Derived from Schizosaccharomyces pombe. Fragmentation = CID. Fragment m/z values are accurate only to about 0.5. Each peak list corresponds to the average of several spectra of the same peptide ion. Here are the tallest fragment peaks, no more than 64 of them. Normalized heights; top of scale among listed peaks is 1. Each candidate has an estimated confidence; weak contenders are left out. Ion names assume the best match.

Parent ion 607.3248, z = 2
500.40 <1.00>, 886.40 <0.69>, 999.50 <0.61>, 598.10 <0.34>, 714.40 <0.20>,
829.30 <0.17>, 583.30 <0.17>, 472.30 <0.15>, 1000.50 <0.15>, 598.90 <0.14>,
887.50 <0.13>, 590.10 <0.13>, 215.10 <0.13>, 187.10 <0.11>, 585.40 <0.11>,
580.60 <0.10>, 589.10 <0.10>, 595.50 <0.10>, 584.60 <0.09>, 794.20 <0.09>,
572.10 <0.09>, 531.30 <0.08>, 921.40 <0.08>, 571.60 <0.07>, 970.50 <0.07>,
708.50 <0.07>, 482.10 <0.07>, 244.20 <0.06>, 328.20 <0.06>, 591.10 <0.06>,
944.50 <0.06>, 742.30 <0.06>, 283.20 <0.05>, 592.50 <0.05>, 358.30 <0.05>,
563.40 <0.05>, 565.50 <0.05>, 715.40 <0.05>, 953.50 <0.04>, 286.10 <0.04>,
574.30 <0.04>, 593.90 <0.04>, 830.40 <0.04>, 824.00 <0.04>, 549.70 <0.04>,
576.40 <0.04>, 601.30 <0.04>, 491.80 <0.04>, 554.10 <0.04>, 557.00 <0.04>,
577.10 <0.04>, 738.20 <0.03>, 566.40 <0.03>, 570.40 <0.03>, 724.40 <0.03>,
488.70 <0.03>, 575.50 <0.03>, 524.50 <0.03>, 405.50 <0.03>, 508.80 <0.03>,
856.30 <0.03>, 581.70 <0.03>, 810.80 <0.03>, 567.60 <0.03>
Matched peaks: {"244.20": "y2 +PK", "358.30": "y3 +N", "472.30": "y4 +N", "601.30": "y5 +E", "714.40": "y6 +I", "829.30": "y7 +D", "886.40": "y8 +G", "999.50": "y9 +L", "215.10": "b2 +TL", "328.20": "b3 +L", "970.50": "b9", "583.30": "y5-H2O", "724.40": "b7-H2O", "953.50": "b9-NH3", "187.10": "a2", "585.40": "a6", "500.40": "y9^2+ or b5", "598.10": "prec-H2O^2+", "715.40": "y6 isotope", "830.40": "y7 isotope", "887.50": "y8 isotope", "1000.50": "y9 isotope"}
Hits:
* TLLGDIENNPK (99%)
Modified residues: none | Formula: C52H88N14O19 | Intensity explained: 65%